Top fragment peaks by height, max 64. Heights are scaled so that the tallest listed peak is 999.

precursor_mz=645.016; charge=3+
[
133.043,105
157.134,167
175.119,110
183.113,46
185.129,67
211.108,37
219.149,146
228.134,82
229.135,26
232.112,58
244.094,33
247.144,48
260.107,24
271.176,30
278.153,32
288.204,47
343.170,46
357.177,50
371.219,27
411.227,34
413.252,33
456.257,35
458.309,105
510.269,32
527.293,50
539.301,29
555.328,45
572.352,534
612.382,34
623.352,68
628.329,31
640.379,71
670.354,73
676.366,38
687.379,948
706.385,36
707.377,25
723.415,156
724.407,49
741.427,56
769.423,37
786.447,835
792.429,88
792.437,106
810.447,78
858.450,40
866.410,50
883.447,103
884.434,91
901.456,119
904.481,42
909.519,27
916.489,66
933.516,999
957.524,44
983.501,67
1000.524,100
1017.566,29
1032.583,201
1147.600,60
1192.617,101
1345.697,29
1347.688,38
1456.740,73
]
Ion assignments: y1 at 175.119 | y2 at 288.204 | y4 at 458.309 | y5 at 572.352 | y6 at 687.379 | y7 at 786.447 | y8 at 933.516 | y9 at 1032.583 | y10 at 1192.617 | b2 at 185.129 | b4 at 413.252 | b5 at 527.293 | b6 at 640.379 | b7 at 741.427 | b7++ at 371.219 | b8 at 901.456 | b9 at 1000.524 | b10 at 1147.600 | y2-NH3 at 271.176 | y5-NH3 at 555.328 | y6-NH3 at 670.354 | y7-NH3 at 769.423 | y8-NH3 at 916.489 | b5-NH3 at 510.269 | b6-NH3 at 623.352 | b7-H2O at 723.415 | b7-NH3 at 724.407 | b8-H2O at 883.447 | b8-NH3 at 884.434 | b9-NH3 at 983.501 | a2 at 157.134 | a6 at 612.382 | int VF-CO at 219.149 | int NL at 228.134 | int C(cam)V-CO at 232.112 | int VF at 247.144 | int C(cam)V at 260.107 | int GK(carb)N at 343.170 | int IGK(carb)N at 456.257 | imm. C(cam) at 133.043 | int NL isotope at 229.135
Shortlist:
  AIGK(carb)NLTC(cam)VFVDNGLLR [50%]
  (carb)-AIGKNLTC(cam)VFVDNGLLR [30%]

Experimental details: Species sampled: Enterobacter cloacae. Conditions of this sample: strain: ATCC 23355; material: cell lysate; extract: streptavidin enrichment of click-labelled proteins. Digestion: trypsin. Mass spectrometer: Q Exactive Plus. Peaks come from MaxQuant's processed lists, in which most multiply charged fragments are given as 1+.